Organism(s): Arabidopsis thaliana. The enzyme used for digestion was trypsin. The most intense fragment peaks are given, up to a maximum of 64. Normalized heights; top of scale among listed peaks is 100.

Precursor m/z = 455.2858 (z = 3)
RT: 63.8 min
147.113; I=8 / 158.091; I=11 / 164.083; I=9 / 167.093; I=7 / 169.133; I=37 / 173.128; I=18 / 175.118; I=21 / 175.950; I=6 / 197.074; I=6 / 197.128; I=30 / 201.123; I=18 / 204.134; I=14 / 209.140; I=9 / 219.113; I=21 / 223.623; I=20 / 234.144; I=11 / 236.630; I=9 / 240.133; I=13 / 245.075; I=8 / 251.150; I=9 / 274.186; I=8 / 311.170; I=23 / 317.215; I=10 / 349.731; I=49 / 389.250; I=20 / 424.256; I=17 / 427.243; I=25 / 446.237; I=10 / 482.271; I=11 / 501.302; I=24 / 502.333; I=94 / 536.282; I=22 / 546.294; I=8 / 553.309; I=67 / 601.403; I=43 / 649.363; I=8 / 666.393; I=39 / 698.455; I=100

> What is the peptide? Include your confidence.
KNPAAALPVILTR
Chance of being right: 0.99

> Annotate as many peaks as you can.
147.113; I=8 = unassigned / 158.091; I=11 = y1-NH3 / 164.083; I=9 = unassigned / 167.093; I=7 = unassigned / 169.133; I=37 = int(PV-CO) / 173.128; I=18 = unassigned / 175.118; I=21 = y1 / 175.950; I=6 = unassigned / 197.074; I=6 = unassigned / 197.128; I=30 = int(PV) / 201.123; I=18 = unassigned / 204.134; I=14 = unassigned / 209.140; I=9 = unassigned / 219.113; I=21 = unassigned / 223.623; I=20 = unassigned / 234.144; I=11 = unassigned / 236.630; I=9 = unassigned / 240.133; I=13 = int(PAA) / 245.075; I=8 = unassigned / 251.150; I=9 = unassigned / 274.186; I=8 = unassigned / 311.170; I=23 = int(PAAA) / 317.215; I=10 = unassigned / 349.731; I=49 = y6 2+ / 389.250; I=20 = y3 / 424.256; I=17 = int(PAAAL) / 427.243; I=25 = unassigned / 446.237; I=10 = unassigned / 482.271; I=11 = b5 / 501.302; I=24 = unassigned / 502.333; I=94 = y4 / 536.282; I=22 = b6-NH3 / 546.294; I=8 = unassigned / 553.309; I=67 = b6 / 601.403; I=43 = y5 / 649.363; I=8 = b7-NH3 / 666.393; I=39 = b7 / 698.455; I=100 = y6

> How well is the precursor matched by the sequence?
+0.6 ppm, based on a calculated m/z of 455.2855.

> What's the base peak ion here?
Assignment for m/z 698.455: y6, i.e. the last 6 residues (PVILTR), charge 1+.

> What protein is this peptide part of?
Paired amphipathic helix protein Sin3-like 2 (SNL2, Q9LFQ3), residues 594 to 606 (other genes whose proteins hold it: 4).